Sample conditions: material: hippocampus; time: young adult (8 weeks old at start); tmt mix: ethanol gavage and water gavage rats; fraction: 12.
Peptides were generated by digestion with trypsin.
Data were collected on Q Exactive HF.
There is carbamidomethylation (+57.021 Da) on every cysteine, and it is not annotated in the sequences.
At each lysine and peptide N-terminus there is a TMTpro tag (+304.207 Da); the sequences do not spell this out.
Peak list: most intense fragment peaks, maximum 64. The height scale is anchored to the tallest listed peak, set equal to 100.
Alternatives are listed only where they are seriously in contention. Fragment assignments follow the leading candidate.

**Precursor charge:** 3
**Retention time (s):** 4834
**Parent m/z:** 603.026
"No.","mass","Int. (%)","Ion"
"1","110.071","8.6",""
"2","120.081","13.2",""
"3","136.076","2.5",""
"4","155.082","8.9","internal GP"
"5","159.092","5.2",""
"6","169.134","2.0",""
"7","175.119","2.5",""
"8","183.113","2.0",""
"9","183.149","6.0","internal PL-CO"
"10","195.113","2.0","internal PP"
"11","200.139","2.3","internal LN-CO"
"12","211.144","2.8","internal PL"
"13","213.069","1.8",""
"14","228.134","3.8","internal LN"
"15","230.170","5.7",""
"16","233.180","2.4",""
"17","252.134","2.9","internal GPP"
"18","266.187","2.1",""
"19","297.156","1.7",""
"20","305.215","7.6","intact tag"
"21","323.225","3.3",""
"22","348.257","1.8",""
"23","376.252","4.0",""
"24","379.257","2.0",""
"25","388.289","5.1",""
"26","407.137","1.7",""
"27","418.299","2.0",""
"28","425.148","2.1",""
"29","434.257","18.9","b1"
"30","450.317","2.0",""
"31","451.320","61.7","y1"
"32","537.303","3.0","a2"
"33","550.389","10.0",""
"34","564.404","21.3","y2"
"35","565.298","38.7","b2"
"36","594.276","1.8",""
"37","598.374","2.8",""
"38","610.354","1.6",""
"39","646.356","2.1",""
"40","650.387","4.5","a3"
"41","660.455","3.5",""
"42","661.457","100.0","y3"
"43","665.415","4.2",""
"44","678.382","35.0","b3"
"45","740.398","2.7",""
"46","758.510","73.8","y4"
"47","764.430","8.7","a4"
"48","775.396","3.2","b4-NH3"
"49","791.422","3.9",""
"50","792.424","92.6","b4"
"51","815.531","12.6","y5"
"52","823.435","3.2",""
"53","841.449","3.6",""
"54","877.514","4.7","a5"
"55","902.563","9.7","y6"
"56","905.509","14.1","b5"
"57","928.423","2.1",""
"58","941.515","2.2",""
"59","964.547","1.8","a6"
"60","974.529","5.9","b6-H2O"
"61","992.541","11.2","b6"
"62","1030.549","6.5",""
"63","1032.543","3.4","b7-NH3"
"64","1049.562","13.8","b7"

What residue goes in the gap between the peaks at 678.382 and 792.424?
The gap is 114.042, which matches asparagine (N), residue mass 114.043.

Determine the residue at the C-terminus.
Residue: lysine (K).

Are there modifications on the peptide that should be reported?
None.

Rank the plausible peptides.
EMLNISGPPLK, probability 99%

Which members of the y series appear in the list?
y1, y2, y3, y4, y5 and y6.

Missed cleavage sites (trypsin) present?
It has none.

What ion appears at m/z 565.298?
The peak at m/z 565.298 is assigned to b2, which represents the first 2 residues (EM), charge 1+.